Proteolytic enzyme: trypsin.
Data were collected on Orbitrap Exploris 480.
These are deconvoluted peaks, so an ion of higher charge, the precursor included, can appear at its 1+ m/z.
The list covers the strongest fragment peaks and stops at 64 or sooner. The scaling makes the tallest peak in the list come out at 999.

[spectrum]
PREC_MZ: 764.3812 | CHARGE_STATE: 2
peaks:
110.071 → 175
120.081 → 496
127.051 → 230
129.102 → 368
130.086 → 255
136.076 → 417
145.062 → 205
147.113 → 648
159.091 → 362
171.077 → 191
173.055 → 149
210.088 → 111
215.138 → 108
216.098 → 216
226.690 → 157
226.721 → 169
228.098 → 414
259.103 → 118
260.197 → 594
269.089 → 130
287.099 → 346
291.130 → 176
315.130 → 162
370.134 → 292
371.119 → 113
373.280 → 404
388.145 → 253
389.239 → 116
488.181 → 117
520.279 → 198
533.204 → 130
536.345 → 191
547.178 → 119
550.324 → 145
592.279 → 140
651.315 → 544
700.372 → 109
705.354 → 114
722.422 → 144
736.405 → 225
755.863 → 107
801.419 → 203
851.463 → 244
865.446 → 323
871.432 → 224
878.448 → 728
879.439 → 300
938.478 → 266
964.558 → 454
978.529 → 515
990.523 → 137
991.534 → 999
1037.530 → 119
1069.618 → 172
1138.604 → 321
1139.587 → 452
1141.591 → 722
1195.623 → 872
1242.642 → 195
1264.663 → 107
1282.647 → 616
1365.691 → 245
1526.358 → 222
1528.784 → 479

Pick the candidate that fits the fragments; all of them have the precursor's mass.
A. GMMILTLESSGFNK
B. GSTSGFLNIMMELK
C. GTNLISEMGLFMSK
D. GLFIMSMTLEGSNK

Option B, GSTSGFLNIMMELK. Matches among the b and y ions: 1 for A, 11 for B, 1 for C and 2 for D.

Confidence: secure
Annotated peaks:
- Imm-F, 120.081
- b_2-H2O, 127.051
- y_1-H2O, 129.102
- y_1-NH3, 130.086
- b_2, 145.062
- y_1, 147.113
- b_3-H2O, 228.098
- y_2, 260.197
- b_4-H2O, 315.130
- y_3, 389.239
- y_4, 520.279
- y_5, 651.315
- precursor-NH3++, 755.863
- y_7, 878.448
- y_8, 991.534
- y_9, 1138.604
- y_10, 1195.623
- y_11, 1282.647
- y_12-H2O, 1365.691